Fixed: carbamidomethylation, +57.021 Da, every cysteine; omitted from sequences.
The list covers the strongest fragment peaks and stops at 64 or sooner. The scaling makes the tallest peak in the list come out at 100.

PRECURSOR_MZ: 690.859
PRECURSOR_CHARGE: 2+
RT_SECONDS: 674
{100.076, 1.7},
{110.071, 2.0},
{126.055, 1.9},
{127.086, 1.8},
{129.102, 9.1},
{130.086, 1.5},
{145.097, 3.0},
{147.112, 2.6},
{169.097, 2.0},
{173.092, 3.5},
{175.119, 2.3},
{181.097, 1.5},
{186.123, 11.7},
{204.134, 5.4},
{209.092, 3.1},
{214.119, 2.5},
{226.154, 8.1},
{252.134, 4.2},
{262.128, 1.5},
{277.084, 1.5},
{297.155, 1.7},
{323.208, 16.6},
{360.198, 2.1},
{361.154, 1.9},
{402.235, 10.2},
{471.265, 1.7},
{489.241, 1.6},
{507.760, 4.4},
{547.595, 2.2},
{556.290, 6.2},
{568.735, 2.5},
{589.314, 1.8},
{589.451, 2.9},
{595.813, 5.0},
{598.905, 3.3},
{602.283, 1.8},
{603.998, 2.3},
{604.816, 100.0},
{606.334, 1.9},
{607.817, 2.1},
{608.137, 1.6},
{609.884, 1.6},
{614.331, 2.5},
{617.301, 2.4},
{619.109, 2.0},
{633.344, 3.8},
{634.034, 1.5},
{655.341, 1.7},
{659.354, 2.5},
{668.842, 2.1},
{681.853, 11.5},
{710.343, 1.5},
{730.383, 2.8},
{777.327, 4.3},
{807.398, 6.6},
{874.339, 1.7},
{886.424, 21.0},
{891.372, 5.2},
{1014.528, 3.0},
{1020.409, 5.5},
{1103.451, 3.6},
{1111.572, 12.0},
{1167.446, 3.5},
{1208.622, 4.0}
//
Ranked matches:
* ATPPKPSGNEPTGK (secure)
Modifications: none
Chemical formula: C59H97N17O21
Theoretical neutral mass: 1379.7045 Da
Intensity explained: 70%
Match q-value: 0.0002
Measured neutral mass: 1379.703 Da
Peak identities: [(129.102, "y1-H2O"), (130.086, "y1-NH3"), (145.097, "a2"), (147.112, "y1"), (173.092, "b2"), (186.123, "y2-H2O"), (204.134, "y2"), (226.154, "internal PK"), (252.134, "b3-H2O"), (323.208, "internal PPK"), (402.235, "y4"), (507.760, "y10++"), (556.290, "y11++"), (595.813, "y12-H2O++"), (604.816, "y12++"), (655.341, "y13++"), (681.853, "parent-H2O++"), (886.424, "y9"), (1014.528, "y10"), (1111.572, "y11"), (1208.622, "y12")]

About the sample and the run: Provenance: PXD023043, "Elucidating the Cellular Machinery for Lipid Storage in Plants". Organism: Nicotiana benthamiana. Experimental condition: material: leaf GFP affinity capture eluate; extract: GFP-Trap pull-down, in-gel trypsin digest. Proteolytic enzyme: trypsin. The spectra were recorded on Q Exactive.